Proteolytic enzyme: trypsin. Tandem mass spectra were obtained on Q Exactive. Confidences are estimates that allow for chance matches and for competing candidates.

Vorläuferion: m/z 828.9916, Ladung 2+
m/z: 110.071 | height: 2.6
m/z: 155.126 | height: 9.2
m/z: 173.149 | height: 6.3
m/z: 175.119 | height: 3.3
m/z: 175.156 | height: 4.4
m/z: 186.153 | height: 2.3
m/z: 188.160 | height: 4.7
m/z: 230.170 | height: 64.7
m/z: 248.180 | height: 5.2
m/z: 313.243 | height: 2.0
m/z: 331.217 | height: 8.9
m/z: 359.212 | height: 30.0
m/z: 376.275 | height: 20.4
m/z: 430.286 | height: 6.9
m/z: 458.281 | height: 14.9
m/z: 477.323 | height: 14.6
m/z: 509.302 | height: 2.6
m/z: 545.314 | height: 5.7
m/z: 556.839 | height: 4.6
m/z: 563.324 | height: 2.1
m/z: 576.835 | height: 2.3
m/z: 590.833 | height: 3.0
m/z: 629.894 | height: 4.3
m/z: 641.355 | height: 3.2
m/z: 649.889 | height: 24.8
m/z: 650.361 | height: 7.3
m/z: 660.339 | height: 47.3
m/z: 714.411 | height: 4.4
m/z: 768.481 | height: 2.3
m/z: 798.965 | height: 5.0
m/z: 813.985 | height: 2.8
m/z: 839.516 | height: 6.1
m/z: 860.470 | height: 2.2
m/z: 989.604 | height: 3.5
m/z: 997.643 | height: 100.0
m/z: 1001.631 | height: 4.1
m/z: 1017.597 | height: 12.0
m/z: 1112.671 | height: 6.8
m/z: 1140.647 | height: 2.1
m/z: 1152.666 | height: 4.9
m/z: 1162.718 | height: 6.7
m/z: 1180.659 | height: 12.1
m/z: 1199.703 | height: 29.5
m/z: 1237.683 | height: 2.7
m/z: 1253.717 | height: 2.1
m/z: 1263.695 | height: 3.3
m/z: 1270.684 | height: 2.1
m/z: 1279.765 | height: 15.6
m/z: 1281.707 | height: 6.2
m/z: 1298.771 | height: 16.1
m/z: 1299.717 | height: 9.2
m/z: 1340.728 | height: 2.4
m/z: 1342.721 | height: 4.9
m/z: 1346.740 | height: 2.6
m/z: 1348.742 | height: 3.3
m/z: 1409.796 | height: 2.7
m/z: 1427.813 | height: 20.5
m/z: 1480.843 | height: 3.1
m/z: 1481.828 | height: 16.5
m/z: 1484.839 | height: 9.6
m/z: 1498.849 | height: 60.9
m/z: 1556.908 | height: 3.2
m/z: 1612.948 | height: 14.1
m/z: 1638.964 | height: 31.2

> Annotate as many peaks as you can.
376.275 (y1) | 477.323 (y2) | 997.643 (y4) | 1112.671 (y5) | 556.839 (y5^2+) | 1199.703 (y6) | 1298.771 (y7) | 649.889 (y7^2+) | 359.212 (b1) | 458.281 (b2) | 545.314 (b3) | 660.339 (b4) | 1017.597 (b5) | 509.302 (b5^2+) | 1180.659 (b6) | 590.833 (b6^2+) | 1281.707 (b7) | 641.355 (b7^2+) | 1263.695 (b7-H2O) | 331.217 (a1) | 430.286 (a2) | 989.604 (a5) | 1152.666 (a6) | 1253.717 (a7) | 230.170 (cleaved tag)

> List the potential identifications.
(tmt)-EVSDK(tmt)YTK(tmt) (0.99)